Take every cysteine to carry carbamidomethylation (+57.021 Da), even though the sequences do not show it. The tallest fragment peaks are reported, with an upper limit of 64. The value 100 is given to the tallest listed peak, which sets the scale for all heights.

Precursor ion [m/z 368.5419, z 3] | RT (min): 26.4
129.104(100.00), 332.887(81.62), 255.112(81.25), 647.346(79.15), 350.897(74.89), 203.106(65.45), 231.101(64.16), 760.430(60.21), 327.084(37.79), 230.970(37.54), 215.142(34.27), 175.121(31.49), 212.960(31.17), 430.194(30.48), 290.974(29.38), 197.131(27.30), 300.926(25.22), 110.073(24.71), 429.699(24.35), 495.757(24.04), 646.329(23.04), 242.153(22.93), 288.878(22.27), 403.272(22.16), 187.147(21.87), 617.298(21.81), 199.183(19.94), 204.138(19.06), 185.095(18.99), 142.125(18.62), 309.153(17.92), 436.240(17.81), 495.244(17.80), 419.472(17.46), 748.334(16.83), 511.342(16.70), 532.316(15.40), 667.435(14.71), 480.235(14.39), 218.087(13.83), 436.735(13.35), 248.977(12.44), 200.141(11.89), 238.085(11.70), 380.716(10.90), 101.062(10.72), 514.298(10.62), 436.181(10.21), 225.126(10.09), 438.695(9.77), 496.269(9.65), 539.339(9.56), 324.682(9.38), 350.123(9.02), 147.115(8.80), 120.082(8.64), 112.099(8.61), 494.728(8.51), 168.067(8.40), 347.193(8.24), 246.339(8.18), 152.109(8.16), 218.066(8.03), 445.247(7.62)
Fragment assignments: 147.115 is y_1 | 204.138 is y_2 | 403.272 is y_4 | 532.316 is y_5 | 647.346 is y_6 | 760.430 is y_7 | 380.716 is y_7^2 | 445.247 is y_8^2 | 215.142 is b_2 | 129.104 is y_1-H2O | 514.298 is y_5-H2O | 436.240 is y_8-H2O^2 | 197.131 is b_2-H2O | 187.147 is a_2
Proposed peptide: ITEIDEAKGK - 0.99
Modified residues: none | Formula: C47H82N12O18 | Theoretical neutral mass: 1102.5870 Da | Explained intensity: 28% | Bond coverage: 7 of 9 | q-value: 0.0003 | Organism: Brochothrix thermosphacta | Precursor neutral mass: 1102.604 Da

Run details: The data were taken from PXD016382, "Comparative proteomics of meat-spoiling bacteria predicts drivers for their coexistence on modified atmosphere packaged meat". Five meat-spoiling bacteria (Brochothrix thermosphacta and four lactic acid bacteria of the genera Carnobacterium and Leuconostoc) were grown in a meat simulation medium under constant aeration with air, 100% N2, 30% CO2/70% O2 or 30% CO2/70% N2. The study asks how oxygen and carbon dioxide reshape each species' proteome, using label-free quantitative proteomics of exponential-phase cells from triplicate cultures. Conditions of this sample: material: bacterial cells; medium: meat simulation medium; time: exponential growth phase. For digestion, trypsin was used. Spectra were acquired by HCD fragmentation; the instrument was Q Exactive HF-X.